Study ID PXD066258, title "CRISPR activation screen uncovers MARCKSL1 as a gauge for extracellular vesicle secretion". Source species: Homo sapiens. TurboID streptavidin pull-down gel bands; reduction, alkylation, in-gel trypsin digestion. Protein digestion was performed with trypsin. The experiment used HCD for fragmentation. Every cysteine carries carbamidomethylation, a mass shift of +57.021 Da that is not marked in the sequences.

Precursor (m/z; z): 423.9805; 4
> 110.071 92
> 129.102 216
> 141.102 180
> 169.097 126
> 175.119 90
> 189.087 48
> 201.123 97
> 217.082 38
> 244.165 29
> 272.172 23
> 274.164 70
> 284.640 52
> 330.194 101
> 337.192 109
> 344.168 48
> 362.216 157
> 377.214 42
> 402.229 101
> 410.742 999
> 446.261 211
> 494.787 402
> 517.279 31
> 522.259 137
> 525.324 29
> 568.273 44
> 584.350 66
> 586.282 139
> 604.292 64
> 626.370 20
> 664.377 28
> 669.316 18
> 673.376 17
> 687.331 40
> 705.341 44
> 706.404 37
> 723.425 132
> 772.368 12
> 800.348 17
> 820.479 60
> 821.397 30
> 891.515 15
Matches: {"KASESTTPAPPTPRPR": "99%"}
Molecular formula: C72H121N23O24; Precursor mass error: -1.5 ppm; Intensity explained: 75%; Order not fixed by the main ion series: K1-T6, P13-R14
Annotation: 141.102 -> int(PA-28), 169.097 -> int(PA), 175.119 -> y1, 189.087 -> int(ST), 217.082 -> int(SE), 272.172 -> y2, 274.164 -> y7^3, 330.194 -> y9^3, 344.168 -> b7-18^2, 362.216 -> y6^2, 402.229 -> y7-17^2, 410.742 -> y7^2, 446.261 -> y8^2, 494.787 -> y9^2, 525.324 -> y4, 586.282 -> b6-18, 604.292 -> b6, 626.370 -> y5, 687.331 -> b7-18, 705.341 -> b7, 706.404 -> y6-17, 723.425 -> y6, 820.479 -> y7, 891.515 -> y8